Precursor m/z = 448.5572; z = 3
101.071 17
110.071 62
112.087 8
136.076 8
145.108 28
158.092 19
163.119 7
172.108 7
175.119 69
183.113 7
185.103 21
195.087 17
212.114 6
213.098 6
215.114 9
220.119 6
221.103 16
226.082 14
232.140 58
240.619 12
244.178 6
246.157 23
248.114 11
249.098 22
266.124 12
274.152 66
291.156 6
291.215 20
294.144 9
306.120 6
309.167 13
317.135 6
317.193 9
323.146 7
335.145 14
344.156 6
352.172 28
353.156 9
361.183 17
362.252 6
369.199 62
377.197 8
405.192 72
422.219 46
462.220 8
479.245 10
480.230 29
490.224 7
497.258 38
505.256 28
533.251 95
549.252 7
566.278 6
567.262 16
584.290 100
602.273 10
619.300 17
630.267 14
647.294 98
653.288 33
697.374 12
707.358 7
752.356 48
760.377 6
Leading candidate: [iTRAQ4plex]-EMQNLSQHGR (confidence 0.99)
Mods: an iTRAQ 4-plex tag on the N-terminus | Formula: C51[13C]3H90N19[15N]O18S | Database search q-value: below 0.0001 | Protein match: Secretory carrier-associated membrane protein 1 (Scamp1, Q8K021) | Organism: Mus musculus
Peak identities:
m/z 175.119: y1
m/z 232.140: y2
m/z 369.199: y3
m/z 185.103: y3^2
m/z 497.258: y4
m/z 584.290: y5
m/z 697.374: y6
m/z 274.152: b1
m/z 405.192: b2
m/z 533.251: b3
m/z 647.294: b4
m/z 760.377: b5
m/z 158.092: y1-NH3
m/z 215.114: y2-NH3
m/z 352.172: y3-NH3
m/z 479.245: y4-H2O
m/z 480.230: y4-NH3
m/z 240.619: y4-NH3^2
m/z 566.278: y5-H2O
m/z 567.262: y5-NH3
m/z 630.267: b4-NH3
m/z 246.157: a1
m/z 377.197: a2
m/z 505.256: a3
m/z 619.300: a4
m/z 195.087: int. HG
m/z 266.124: int. QH
m/z 323.146: int. QHG
m/z 335.145: int. SQH-H2O
m/z 353.156: int. SQH
m/z 101.071: immonium Q
m/z 110.071: immonium H
m/z 112.087: immonium R-NH3
m/z 145.108: tag ion

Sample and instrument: Species: Mus musculus. Experimental condition: material: sperm; itraq mix: Cmtm4 knockout and wild type. Peptides were generated by digestion with trypsin. Instrument of acquisition: Q Exactive.